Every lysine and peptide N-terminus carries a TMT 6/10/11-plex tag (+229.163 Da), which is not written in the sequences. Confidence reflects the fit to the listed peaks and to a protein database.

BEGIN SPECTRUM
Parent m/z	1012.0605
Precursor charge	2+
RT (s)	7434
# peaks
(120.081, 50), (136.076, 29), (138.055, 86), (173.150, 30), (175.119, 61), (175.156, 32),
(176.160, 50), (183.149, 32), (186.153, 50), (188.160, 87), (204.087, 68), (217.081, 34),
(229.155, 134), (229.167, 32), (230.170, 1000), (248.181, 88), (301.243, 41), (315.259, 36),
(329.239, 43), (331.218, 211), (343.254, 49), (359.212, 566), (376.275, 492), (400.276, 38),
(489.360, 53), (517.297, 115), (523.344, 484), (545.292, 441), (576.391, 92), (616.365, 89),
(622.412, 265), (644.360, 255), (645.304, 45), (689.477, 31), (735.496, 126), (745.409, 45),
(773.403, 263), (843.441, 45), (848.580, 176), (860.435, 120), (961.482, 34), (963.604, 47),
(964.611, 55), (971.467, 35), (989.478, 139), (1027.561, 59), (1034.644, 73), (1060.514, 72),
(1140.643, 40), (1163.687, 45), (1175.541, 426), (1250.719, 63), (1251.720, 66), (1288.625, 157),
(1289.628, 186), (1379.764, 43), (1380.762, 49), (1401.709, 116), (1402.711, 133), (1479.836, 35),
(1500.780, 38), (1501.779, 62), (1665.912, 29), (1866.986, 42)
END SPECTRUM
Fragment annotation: 376.28: y1 | 523.34: y2 | 622.41: y3 | 735.50: y4 | 848.58: y5 | 963.60: y6 | 1034.64: y7 | 1163.69: y8 | 1250.72: y9 | 1379.76: y10 | 359.21: b1 | 545.29: b2 | 644.36: b3 | 773.40: b4 | 860.44: b5 | 989.48: b6 | 1060.51: b7 | 1175.54: b8 | 1288.63: b9 | 1401.71: b10 | 1500.78: b11 | 971.47: b6-H2O | 331.22: a1 | 517.30: a2 | 616.37: a3 | 745.41: a4 | 961.48: a6 | 217.08: int. ES | 120.08: immonium F | 230.17: whole tag | 964.61: y6 isotope | 1251.72: y9 isotope | 1289.63: b9 isotope | 1380.76: y10 isotope | 1402.71: b10 isotope | 1501.78: b11 isotope
Proposed sequence: EWVESEADLLVFK, probability 0.99
Modified residues: only the fixed ones
Formula: C89[13C]8H149N17[15N]2O27
Theoretical neutral mass: 2022.1079 Da
Precursor error: -0.7 ppm
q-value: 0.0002
Observed mass: 2022.106 Da
Residues the ladder does not order: none

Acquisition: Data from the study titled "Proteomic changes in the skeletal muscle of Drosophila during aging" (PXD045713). Species of origin: Drosophila melanogaster. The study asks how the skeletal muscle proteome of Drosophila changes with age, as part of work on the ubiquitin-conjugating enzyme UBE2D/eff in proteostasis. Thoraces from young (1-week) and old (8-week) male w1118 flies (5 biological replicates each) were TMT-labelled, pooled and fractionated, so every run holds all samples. The digest was prepared with trypsin. These are HCD spectra acquired on Orbitrap Fusion.